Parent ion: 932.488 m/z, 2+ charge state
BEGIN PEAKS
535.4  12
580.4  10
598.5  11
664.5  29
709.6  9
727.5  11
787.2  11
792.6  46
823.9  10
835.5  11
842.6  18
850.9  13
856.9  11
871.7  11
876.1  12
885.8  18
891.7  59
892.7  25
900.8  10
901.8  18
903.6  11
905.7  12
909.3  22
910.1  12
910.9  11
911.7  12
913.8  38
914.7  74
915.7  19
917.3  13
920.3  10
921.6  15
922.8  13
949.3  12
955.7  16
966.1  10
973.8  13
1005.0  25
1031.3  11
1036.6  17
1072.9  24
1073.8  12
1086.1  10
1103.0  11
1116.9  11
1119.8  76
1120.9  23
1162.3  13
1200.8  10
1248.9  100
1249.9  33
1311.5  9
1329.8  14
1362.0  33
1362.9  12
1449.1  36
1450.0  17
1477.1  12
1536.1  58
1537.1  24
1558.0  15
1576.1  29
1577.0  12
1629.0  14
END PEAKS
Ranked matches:
1. AGTVSSLEDIVQEFVAAK (almost certain, 99%)
PTMs: none
Elemental formula: C82H134N20O29
Theoretical neutral mass: 1862.9626 Da
Intensity explained: 62%
Backbone bonds with an ion: 12 of 17
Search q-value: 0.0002
Measured neutral mass: 1862.961 Da
Order taken from the database: A1-V4, A16-K18
Peak assignments: {"y5": 535.4, "b7-H2O": 598.5, "y6": 664.5, "b8-H2O": 727.5, "y7": 792.6, "b9-H2O": 842.6, "y8": 891.7, "y8 isotope": 892.7, "b10-H2O": 955.7, "b10": 973.8, "y9": 1005.0, "b11": 1072.9, "b11 isotope": 1073.8, "y10": 1119.8, "y10 isotope": 1120.9, "b12": 1200.8, "y11": 1248.9, "y11 isotope": 1249.9, "b13": 1329.8, "y12": 1362.0, "y12 isotope": 1362.9, "y13": 1449.1, "y13 isotope": 1450.0, "b14": 1477.1, "y14": 1536.1, "y14 isotope": 1537.1, "b15-H2O": 1558.0, "b15": 1576.1, "b15 isotope": 1577.0, "b16-H2O": 1629.0}

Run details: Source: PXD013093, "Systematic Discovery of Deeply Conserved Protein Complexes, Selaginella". The biological material was derived from Selaginella moellendorffii. Native extract in Tris/NaCl/NP40 buffer; SEC or triple-column ion exchange (PolyWax, PolyWax, PolyCAT) HPLC fractionation; SP3 or ultrafiltration buffer exchange, reduction/alkylation, trypsin digest, C18 desalting; 75 min data-dependent LC-MS/MS on Orbitrap Fusion/Lumos. The sample: run type: fraction series; material: green tissue; extract: native protein extract, size exclusion chromatography; fraction: SEC fraction 05. Proteolysis: trypsin. The peptides were measured on Orbitrap Fusion Lumos. Expect fragment mass errors of up to 0.5 m/z.